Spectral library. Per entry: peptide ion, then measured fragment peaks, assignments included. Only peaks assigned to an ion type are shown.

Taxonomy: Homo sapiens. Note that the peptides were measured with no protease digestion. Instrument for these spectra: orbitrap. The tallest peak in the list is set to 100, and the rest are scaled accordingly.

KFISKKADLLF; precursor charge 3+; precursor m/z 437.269
101.11 3 a1+
120.08 100 immonium F
166.09 70 y1+
259.14 4 b2-NH3+
276.17 4 b2+
279.17 2 y2+
371.24 2 b3-H2O+
389.25 3 b3+
431.26 3 parent-H2O+++
459.77 3 b8++
507.81 3 b9-NH3++
903.53 11 y8-H2O+
1003.63 8 a9+
1016.61 6 y9-H2O+
1031.62 20 b9+
1116.72 6 a10+
1144.71 5 b10+
Certainty: very high

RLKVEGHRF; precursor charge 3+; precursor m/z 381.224
84.04 3 immonium E-H2O
84.08 17 immonium K-NH3
86.10 10 immonium L/I
102.06 6 immonium E
110.07 3 immonium H
112.09 8 immonium R-NH3
120.08 16 immonium F
230.13 8 y3++
240.18 24 b4-H2O++
242.20 6 a2+
249.18 12 b4++
258.64 8 y4++
270.19 19 b2+
305.16 3 y2-NH3+
322.19 6 y2+
375.22 5 parent-H2O+++
375.55 9 parent-NH3+++
398.29 48 b3+
459.25 11 y3+
516.27 67 y4+
627.30 38 y5-H2O+
645.31 52 y5+
744.38 4 y6+
976.58 12 b8+
1141.66 100 parent+
Certainty: very high

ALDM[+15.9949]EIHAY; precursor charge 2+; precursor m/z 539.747
84.04 10 immonium E-H2O
86.10 100 immonium L/I
102.06 11 immonium E
110.07 12 immonium H
136.08 41 immonium Y
157.13 100 a2+
182.08 35 y1+
185.13 25 b2+
390.18 33 y3+
392.11 4 internal-DM[+15.9949]E
503.26 5 y4+
632.30 11 y5+
779.33 7 y6+
830.37 20 y7-CH4SO+
894.37 34 y7+
Certainty: very high